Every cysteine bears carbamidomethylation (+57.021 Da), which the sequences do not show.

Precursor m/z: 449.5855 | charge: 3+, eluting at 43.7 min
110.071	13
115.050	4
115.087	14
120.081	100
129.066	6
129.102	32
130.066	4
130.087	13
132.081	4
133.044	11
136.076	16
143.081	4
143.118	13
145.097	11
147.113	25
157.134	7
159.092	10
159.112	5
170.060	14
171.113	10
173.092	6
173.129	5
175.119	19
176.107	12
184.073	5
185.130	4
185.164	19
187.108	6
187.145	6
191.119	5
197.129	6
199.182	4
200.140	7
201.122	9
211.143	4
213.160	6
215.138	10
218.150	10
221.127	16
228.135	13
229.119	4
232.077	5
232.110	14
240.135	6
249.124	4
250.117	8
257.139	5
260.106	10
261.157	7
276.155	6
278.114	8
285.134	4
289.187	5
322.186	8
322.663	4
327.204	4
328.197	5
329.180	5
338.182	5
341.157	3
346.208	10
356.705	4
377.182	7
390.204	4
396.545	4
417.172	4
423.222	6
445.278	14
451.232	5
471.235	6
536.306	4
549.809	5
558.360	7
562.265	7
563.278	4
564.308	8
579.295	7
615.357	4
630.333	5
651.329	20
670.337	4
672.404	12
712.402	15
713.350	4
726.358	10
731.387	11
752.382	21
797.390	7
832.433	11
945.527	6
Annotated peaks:
  147.113 y1
  218.150 y2
  346.208 y3
  445.278 y4
  558.360 y5
  672.404 y6
  278.114 b2
  377.182 b3
  562.265 b5
  129.102 y1-H2O
  130.087 y1-NH3
  200.140 y2-H2O
  201.122 y2-NH3
  328.197 y3-H2O
  329.180 y3-NH3
  260.106 b2-H2O
  250.117 a2
  136.076 Imm-Y
Putative IDs:
1) NYVQGINLVQAK: 0.99
Elemental formula: C60H99N17O18
Theoretical neutral mass: 1345.7354 Da
Precursor mass error: -0.5 ppm
Backbone bonds with an ion: 9 of 11
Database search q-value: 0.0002
From protein: Large ribosomal subunit protein bL12m (Mrpl12, Q9DB15)
Residues: 154-165
Protein's organism: Mus musculus
Order taken from the database: N1-Y2, Q4-G5

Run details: The study's record names Homo sapiens and Mus musculus. Sample details: strain: C57BL/6; material: cerebellum; genotype: Sacs knockout; extract: whole tissue lysate (8 M urea); method: Orbitrap Exploris 480. Enzyme: trypsin. How were the ions fragmented? By HCD.